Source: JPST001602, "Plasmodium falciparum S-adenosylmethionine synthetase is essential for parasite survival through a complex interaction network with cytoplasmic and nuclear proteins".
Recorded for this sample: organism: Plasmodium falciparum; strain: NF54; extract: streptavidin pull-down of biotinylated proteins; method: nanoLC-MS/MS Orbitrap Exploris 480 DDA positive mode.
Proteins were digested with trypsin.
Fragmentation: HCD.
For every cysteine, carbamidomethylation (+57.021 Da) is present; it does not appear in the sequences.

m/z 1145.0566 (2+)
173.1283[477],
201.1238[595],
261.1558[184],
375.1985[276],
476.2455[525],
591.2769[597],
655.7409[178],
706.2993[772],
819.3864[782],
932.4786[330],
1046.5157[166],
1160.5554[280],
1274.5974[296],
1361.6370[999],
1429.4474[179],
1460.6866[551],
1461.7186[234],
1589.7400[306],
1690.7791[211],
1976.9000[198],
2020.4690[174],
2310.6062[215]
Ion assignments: 1361.6370 -> y12, 819.3864 -> y7, 706.2993 -> y6, 591.2769 -> y5, 201.1238 -> b2, 1460.6866 -> y13, 476.2455 -> y4, 173.1283 -> a2, 932.4786 -> y8, 1589.7400 -> y14, 1274.5974 -> y11, 1160.5554 -> y10, 375.1985 -> y3, 1690.7791 -> y15, 261.1558 -> y2, 1046.5157 -> y9
Peptide call: TVIGNNTEVSNNNLLDDTNNK (prob. 99%)
Calculated mass: 2288.0880 Da
Error: +4.6 ppm
Share of listed intensity explained: 86%
Cleavages seen: 15 of 20
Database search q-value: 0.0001
Stretches of unproven order: T1-V2, I3-N6, N20-K21